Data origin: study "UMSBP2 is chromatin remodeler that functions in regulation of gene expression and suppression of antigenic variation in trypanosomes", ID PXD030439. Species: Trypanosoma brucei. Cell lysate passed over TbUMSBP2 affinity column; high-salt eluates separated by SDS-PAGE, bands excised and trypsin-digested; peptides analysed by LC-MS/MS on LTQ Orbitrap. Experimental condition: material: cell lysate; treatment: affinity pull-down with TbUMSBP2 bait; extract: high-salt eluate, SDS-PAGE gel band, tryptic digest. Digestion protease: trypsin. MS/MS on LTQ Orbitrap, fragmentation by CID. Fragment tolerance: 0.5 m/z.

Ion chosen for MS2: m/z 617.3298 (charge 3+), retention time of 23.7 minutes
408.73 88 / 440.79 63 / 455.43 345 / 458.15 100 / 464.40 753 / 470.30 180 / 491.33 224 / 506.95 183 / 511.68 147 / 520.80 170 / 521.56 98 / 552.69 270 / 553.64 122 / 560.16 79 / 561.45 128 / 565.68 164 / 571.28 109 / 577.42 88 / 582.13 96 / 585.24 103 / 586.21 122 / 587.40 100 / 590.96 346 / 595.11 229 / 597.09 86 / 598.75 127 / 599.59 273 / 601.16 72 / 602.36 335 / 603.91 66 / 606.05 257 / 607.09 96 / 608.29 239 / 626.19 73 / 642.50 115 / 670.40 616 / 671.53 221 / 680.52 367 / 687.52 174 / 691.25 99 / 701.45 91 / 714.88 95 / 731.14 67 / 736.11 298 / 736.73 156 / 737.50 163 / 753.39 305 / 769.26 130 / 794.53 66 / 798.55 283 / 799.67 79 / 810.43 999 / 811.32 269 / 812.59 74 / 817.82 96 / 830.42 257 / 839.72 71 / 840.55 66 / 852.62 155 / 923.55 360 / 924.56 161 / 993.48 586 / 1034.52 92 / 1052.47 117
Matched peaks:
455.43 b8-H2O++
464.40 b8++
470.30 b4
491.33 y4
520.80 b9++
571.28 b5
590.96 y10++
670.40 b6
671.53 b6 13C
680.52 b12++
691.25 y12++
737.50 b13++
753.39 y6
798.55 b7
799.67 b7 13C
810.43 y7
811.32 y7 13C
852.62 b15++
923.55 y8
924.56 y8 13C
1052.47 y9
Likeliest peptide: VVRDTVKEIGFDNTEK, probability 0.99
Formula: C80H132N22O28
Intensity explained: 50%
Neutral mass: 1848.968 Da